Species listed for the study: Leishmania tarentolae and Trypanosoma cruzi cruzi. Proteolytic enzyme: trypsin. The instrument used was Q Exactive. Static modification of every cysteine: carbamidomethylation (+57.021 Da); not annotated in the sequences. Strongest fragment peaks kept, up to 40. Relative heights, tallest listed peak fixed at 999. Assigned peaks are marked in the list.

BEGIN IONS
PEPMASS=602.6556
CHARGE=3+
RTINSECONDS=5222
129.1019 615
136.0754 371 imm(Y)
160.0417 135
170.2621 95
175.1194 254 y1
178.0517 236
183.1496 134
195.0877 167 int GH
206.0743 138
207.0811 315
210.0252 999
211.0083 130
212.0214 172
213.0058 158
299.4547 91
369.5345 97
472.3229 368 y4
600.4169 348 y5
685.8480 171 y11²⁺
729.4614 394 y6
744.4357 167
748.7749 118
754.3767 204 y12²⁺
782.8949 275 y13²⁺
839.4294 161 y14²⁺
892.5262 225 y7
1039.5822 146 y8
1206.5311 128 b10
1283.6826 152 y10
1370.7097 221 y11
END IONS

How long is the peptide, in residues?
Residue count: 15.

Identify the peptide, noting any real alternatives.
KLGHSDEFYEKALLR
Match probability: 99%

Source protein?
Putative 60S ribosomal protein (C3747_35g121, A0A2V2VE32, Trypanosoma cruzi), residues 56 to 70; the same sequence is also encoded elsewhere (other genes: 1).

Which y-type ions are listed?
y1, y4, y5, y6, y7, y8, y10, y11, y12, y13 and y14.

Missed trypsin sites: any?
Missed sites: 2, after K1 and K11.

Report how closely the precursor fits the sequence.
Since the calculated m/z is 602.6563, the error works out to -1.2 ppm.